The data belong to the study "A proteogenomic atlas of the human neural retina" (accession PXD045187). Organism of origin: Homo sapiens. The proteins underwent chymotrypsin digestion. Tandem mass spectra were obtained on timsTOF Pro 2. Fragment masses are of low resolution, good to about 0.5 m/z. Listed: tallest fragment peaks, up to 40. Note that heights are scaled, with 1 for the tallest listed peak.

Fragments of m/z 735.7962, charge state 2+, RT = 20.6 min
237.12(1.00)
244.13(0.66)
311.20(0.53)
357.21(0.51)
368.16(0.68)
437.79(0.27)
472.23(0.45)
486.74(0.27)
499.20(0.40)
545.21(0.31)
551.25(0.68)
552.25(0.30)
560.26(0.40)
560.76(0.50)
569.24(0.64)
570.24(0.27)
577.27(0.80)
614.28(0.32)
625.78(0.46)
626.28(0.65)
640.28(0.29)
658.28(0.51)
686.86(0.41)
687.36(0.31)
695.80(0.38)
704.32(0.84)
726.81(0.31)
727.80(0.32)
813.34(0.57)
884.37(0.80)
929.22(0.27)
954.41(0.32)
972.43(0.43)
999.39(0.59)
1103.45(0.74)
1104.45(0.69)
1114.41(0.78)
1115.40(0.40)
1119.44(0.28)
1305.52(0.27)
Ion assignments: y2 at 237.12; y3 at 368.16; y4 at 499.20; y7 at 813.34; y8 at 884.37; y9 at 999.39; y10 at 1114.41; y11^2+ at 614.28; b2 at 244.13; b3 at 357.21; b4 at 472.23; b6 at 658.28; b9 at 972.43; b9^2+ at 486.74; b10 at 1103.45; b12 at 1305.52; b5-H2O at 569.24; b6-H2O at 640.28; b9-H2O at 954.41; y5 or b5-NH3 at 570.24; prec-H2O^2+ at 726.81; y10 13C at 1115.40
Match: ENIDDAKDAMMAM[Oxidation] (50%); ENIDDAKDAMM[Oxidation]AM (40%); ENIDDAKDAM[Oxidation]MAM (10%)
Localization is not certain.
Taxon: Homo sapiens | Neutral mass: 1469.578 Da